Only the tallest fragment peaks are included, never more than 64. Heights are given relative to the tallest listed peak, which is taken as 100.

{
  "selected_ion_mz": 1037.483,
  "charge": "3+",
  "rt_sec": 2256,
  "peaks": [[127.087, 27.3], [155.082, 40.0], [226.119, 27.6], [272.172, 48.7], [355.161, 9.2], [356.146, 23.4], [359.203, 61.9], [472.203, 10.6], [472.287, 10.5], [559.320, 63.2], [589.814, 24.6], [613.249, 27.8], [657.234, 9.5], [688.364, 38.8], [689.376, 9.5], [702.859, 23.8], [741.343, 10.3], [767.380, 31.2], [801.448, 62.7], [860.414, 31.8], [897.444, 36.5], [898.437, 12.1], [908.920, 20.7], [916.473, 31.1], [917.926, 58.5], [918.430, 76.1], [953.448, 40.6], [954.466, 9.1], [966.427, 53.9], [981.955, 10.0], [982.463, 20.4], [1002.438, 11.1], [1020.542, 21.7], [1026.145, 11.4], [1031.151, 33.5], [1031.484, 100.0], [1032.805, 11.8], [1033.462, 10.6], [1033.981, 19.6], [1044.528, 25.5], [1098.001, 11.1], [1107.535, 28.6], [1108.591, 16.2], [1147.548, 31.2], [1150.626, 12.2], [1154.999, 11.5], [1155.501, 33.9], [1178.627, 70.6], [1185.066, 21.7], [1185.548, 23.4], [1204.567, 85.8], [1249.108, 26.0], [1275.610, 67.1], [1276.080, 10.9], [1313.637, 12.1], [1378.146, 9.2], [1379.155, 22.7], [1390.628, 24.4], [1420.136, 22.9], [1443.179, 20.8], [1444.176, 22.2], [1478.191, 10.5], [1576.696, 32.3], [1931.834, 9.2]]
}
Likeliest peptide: GPAEEEKRPLAPEEEEDAGC[Carbamidomethyl]RDLESLSP
Match confidence: very likely
Molecular formula: C128H204N36O52S | Monoisotopic mass: 3109.4146 Da | Bond coverage: 12 of 27 | Species: Homo sapiens | Neutral mass: 3109.427 Da
Ion assignments: a2 = 127.09 | b2 = 155.08 | b3 = 226.12 | b4 = 355.16 | internal PEE = 356.15 | b11++ = 589.81 | b6 = 613.25 | b13++ = 702.86 | b7 = 741.34 | b14++ = 767.38 | b8 = 897.44 | y8 = 916.47 | y18++ = 1002.44 | prec-H2O+++ = 1031.48 | a11 = 1150.63 | b11 = 1178.63 | y21++ = 1185.55 | y11 = 1204.57 | y25++ = 1443.18

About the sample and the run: The specimen is from Homo sapiens. Tandem mass spectra were obtained by HCD.